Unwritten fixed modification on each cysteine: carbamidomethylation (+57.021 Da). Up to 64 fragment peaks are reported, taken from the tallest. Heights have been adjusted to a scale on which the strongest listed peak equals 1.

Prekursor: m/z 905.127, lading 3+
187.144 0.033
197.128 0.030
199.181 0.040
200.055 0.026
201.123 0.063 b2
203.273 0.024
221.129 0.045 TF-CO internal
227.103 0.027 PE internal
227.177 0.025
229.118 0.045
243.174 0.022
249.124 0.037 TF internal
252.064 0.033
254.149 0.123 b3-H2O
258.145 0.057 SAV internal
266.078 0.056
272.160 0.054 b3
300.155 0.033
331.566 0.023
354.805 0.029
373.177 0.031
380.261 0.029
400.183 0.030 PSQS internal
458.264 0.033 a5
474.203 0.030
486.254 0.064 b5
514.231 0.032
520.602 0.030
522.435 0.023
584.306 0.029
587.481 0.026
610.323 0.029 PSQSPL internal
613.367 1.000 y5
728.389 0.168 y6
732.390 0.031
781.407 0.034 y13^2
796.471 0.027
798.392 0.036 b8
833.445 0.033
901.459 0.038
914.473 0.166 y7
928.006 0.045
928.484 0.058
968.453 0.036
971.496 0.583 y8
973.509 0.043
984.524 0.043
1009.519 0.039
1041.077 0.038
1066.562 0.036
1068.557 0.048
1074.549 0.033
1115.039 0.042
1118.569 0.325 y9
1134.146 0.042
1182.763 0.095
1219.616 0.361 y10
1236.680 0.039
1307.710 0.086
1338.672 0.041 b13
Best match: ISAVDPSQSPLGWGVTFGWDPELVR
How sure: 0.99
Mods: none
Formula: C125H185N31O37
Calculated mass: 2712.3548 Da
Bond coverage: 12 of 24
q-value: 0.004
Observed mass: 2712.359 Da
Cleavage: one end was not made by the enzyme

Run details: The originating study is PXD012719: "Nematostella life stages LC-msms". Sample from Nematostella vectensis. Enzyme: trypsin. Measurements were performed with Q Exactive as the instrument. Peaks come from MaxQuant's processed lists, in which most multiply charged fragments are given as 1+.